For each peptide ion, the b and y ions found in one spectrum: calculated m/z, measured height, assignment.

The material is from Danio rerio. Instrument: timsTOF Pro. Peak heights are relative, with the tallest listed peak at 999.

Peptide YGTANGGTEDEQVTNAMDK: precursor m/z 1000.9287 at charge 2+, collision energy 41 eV
262.140	360	y2
322.140	465	b3
393.177	337	b4
393.180	314	y3
464.217	999	y4
507.220	476	b5
564.241	256	b6
578.260	627	y5
679.308	441	y6
722.310	128	b8
778.376	430	y7
851.353	465	b9
906.435	395	y8
966.380	337	b10
1035.478	418	y9
1150.505	128	y10
1223.481	116	b12
1279.547	139	y11
1423.597	105	b14
1437.616	116	y13
1494.638	151	y14
1608.677	105	y15

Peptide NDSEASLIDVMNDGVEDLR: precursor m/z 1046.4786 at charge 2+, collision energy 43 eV
288.203	303	y2
317.109	426	b3
403.230	598	y3
446.152	590	b4
517.189	598	b5
532.273	679	y4
604.221	287	b6
631.341	82	y5
688.362	655	y6
717.305	999	b7
803.389	213	y7
830.389	287	b8
917.432	147	y8
945.416	246	b9
1044.484	74	b10
1048.473	74	y9
1147.541	270	y10
1262.568	287	y11
1375.652	82	y12
1404.595	377	b13

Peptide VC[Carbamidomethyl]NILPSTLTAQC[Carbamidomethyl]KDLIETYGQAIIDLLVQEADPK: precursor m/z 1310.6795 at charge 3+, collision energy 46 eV
260.106	649	b2
359.193	150	y3
374.149	999	b3
487.233	932	b4
600.317	383	b5
687.331	450	y6
899.483	483	y8
937.499	516	y17^2
1012.567	483	y9
1079.548	350	b19^2
1127.594	733	y10
1240.678	749	y11
1253.620	150	b22^2
1402.222	200	b25^2

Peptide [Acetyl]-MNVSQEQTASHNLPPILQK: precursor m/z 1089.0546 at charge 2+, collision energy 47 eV
275.171	354	y2
288.101	968	b2
387.170	489	b3
388.255	812	y3
474.202	229	b4
501.340	291	y4
598.392	125	y5
602.260	94	b5
695.445	999	y6
731.303	416	b6
808.529	281	y7
922.572	104	y8
960.409	114	b8
1031.446	198	b9
1059.631	302	y9
1146.663	343	y10
1217.700	94	y11
1255.537	239	b11
1318.748	291	y12
1369.580	208	b12
1482.664	552	b13
1579.717	448	b14

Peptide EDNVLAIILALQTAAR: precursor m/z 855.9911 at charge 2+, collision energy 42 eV
245.077	142	b2
359.120	533	b3
458.188	999	b4
546.299	344	y5
571.272	88	b5
642.309	317	b6
659.383	722	y6
730.421	223	y7
755.393	142	b7
843.505	763	y8
868.477	446	b8
956.589	391	y9
981.562	74	b9
1052.599	61	b10
1069.673	162	y10
1140.710	155	y11
1165.683	122	b11
1253.794	142	y12

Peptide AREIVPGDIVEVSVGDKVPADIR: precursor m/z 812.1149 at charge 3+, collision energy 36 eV
286.164	234	y5^2
288.203	999	y2
357.188	201	b3
399.745	463	y7^2
403.230	73	y3
419.725	285	b8^2
457.259	524	y8^2
470.272	234	b4
476.267	458	b9^2
485.769	112	y9^2
525.801	251	b10^2
535.304	312	y10^2
569.341	586	b5
571.320	441	y5
578.820	391	y11^2
590.322	558	b11^2
628.354	212	y12^2
639.856	262	b12^2
666.393	50	b6
670.388	246	y6
683.372	290	b13^2
692.875	234	y13^2
742.409	112	y14^2
761.417	246	b15^2
798.483	56	y7
798.951	229	y15^2
838.442	50	b8
913.510	106	y8
932.512	435	b18^2
933.502	290	y18^2
951.526	145	b9
970.532	56	y9
1050.594	128	b10
1069.600	134	y10
1074.071	580	b21^2
1130.613	123	b22^2
1156.632	140	y11
1179.637	246	b11
1255.700	78	y12
1365.737	273	b13

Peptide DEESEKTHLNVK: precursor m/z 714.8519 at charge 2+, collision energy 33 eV
245.077	314	b2
246.181	180	y2
360.224	987	y3
374.119	436	b3
461.151	424	b4
473.308	366	y4
590.194	308	b5
610.367	581	y5
711.415	999	y6
819.337	64	b7
839.510	244	y7
956.396	116	b8
968.552	64	y8
1055.584	70	y9
1069.480	250	b9
1183.523	209	b10
1184.627	279	y10
1282.591	52	b11

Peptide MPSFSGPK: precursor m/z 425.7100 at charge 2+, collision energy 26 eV
244.166	32	y2
301.187	126	y3
316.133	63	b3
388.219	191	y4
535.287	265	y5
622.320	999	y6
719.372	464	y7

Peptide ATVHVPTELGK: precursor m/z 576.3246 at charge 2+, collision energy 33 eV
204.134	46	y2
317.218	105	y3
409.219	334	b4
446.261	100	y4
508.288	264	b5
547.309	57	y5
605.341	17	b6
644.361	999	y6
706.388	70	b7
743.430	179	y7
835.431	57	b8
880.489	122	y8
948.515	37	b9
979.557	28	y9
1080.605	17	y10

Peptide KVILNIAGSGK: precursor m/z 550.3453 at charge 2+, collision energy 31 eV
341.255	423	b3
348.188	372	y4
419.225	642	y5
454.339	182	b4
532.309	365	y6
568.382	233	b5
646.352	999	y7
681.466	146	b6
752.503	66	b7
759.436	569	y8
872.520	663	y9
971.588	146	y10

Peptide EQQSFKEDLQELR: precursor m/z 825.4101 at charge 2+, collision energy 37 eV
258.108	312	b2
288.203	724	y2
386.167	812	b3
417.246	275	y3
473.199	575	b4
545.304	112	y4
620.267	450	b5
658.388	999	y5
748.362	250	b6
773.415	500	y6
877.405	150	b7
902.458	724	y7
992.432	137	b8
1030.553	400	y8
1177.621	125	y9
1264.653	250	y10
1392.712	300	y11

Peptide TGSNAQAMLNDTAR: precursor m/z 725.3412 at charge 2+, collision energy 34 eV
246.108	73	b3
246.156	379	y2
347.204	394	y3
360.151	350	b4
431.188	999	b5
462.231	525	y4
559.247	984	b6
576.274	401	y5
630.284	357	b7
689.358	824	y6
761.325	277	b8
820.398	576	y7
874.409	160	b9
891.435	241	y8
988.452	248	b10
1019.494	270	y9
1090.531	80	y10
1204.574	66	y11

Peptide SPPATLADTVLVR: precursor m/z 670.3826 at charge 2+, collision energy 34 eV
274.187	972	y2
282.145	554	b3
353.182	419	b4
387.271	175	y3
454.230	621	b5
486.340	432	y4
567.314	635	b6
587.388	257	y5
638.351	716	b7
702.414	621	y6
753.378	716	b8
773.452	999	y7
886.536	621	y8
987.583	621	y9
1058.620	621	y10
1155.673	540	y11

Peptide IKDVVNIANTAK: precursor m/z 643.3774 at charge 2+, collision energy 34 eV
242.186	370	b2
319.198	397	y3
357.213	999	b3
433.241	739	y4
456.282	972	b4
504.278	260	y5
617.362	329	y6
669.393	424	b6
731.405	588	y7
782.477	123	b7
830.473	671	y8
929.541	520	y9
1044.568	862	y10